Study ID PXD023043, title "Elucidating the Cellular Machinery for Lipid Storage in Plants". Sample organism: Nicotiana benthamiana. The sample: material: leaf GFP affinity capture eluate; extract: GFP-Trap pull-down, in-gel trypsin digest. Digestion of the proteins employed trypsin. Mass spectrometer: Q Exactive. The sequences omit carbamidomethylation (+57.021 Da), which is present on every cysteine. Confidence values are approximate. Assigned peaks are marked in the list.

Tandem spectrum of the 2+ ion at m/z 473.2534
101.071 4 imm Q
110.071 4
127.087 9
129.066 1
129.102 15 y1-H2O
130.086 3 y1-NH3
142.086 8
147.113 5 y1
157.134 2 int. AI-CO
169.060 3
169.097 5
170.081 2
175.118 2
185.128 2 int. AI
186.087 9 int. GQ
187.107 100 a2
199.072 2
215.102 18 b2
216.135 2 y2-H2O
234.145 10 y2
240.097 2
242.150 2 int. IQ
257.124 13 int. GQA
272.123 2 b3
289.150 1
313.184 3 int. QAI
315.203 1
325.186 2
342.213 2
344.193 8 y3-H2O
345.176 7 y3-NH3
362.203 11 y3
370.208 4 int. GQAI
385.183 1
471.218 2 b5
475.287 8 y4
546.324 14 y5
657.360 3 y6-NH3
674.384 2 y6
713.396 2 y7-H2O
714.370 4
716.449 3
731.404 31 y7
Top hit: DVGQAIQSK - near certain
Mods: none
Backbone bonds with an ion: 7 of 8
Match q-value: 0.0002
Source protein: Oleosin (LOC104222876, A0A1U7W5M3)
Location: 148-156
Neutral mass: 944.492 Da
Order taken from the database: D1-V2